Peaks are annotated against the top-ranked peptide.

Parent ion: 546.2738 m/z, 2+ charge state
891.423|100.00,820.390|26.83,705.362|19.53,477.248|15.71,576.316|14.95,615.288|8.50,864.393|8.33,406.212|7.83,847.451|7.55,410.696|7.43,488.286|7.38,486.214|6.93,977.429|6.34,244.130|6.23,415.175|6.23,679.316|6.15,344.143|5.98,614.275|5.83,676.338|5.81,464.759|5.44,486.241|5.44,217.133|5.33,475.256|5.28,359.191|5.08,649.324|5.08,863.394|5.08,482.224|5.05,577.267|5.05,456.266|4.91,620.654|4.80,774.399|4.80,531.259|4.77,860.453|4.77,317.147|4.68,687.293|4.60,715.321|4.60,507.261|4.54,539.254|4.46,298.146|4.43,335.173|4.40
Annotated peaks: 335.173 (y3+ +GMK), 406.212 (y4+ +A), 477.248 (y5+ +A), 576.316 (y6+ +V), 705.362 (y7+ +E), 820.390 (y8+ +D), 410.696 (y8++), 891.423 (y9+ +A), 344.143 (int(DEV))
Likeliest peptide: SIADEVAAGMK
How sure: very strong
Could also be: none close
Mods: none | Chemical formula: C45H78N12O17S | Monoisotopic mass: 1090.5329 Da | Mass error: +0.2 ppm | Intensity explained: 54% | Bond coverage: 7 of 10 | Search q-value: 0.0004 | Measured neutral mass: 1090.533 Da | Residues whose order the peaks leave open: S1-I2, G9-K11

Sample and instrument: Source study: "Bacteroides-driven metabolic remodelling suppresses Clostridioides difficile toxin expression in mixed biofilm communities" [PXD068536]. The biological material was derived from Phocaeicola dorei CL02T00C15. Peptides were produced with trypsin as the protease. The instrument in this experiment was timsTOF Pro.